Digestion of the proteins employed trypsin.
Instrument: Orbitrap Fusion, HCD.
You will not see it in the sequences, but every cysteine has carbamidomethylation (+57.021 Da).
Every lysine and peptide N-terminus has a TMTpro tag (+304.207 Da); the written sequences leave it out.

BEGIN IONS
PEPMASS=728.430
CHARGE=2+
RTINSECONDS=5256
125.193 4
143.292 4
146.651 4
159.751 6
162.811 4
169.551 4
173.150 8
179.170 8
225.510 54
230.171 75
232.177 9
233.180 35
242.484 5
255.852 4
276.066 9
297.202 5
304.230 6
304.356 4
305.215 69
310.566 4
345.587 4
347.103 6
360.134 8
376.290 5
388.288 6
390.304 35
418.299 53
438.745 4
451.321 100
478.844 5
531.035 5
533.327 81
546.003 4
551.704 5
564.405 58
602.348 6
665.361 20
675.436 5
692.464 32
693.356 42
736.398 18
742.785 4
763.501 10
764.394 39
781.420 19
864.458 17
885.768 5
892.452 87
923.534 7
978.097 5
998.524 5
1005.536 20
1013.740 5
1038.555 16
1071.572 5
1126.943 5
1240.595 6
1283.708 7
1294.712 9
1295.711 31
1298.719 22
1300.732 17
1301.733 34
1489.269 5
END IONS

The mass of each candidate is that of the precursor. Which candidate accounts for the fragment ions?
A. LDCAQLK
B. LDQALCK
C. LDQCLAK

Option: A; peptide: LDCAQLK.

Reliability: 99%
Annotation: y1 451.321, y2 564.405, y3 692.464, y4 763.501, y5 923.534, y6 1038.555, b1 418.299, b2 533.327, b3 693.356, b4 764.394, b5 892.452, b6 1005.536, y3-NH3 675.436, a1 390.304, a3 665.361, a4 736.398, a5 864.458, int(DC) 276.066, int(DCA) 347.103, int(CAQ) 360.134, intact tag 305.215